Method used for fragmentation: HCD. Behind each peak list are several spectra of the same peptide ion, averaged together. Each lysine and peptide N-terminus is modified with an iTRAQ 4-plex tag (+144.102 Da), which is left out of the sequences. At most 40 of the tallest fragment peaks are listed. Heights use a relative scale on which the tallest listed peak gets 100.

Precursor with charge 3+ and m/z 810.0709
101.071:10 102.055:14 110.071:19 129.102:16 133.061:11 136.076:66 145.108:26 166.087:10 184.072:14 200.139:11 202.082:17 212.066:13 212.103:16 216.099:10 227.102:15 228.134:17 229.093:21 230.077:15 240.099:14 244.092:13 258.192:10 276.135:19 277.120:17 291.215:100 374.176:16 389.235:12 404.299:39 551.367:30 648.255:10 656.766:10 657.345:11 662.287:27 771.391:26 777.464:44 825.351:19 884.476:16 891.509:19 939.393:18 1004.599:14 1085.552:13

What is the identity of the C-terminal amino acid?
K (lysine).

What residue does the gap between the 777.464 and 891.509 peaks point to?
Taking the difference yields 114.045, in agreement with asparagine (N), residue mass 114.043.

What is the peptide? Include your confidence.
NDSSNYNNGNSLINPEFIK
Confidence in the match: 99%

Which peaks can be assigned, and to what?
291.22  y1
136.08  immonium Y
777.46  y5
404.30  y2
551.37  y3
662.29  b5
145.11  cleaved tag
229.09  int NN
825.35  b6
891.51  y6
939.39  b7
277.12  int EF
228.13  int IN
202.08  int SN
374.18  b2
212.10  int NP
227.10  int PE
184.07  int SN-H2O
1004.60  y7
102.06  immonium E
389.24  y5(2+)
200.14  int IN-CO

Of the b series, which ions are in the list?
b2, b5, b6 and b7.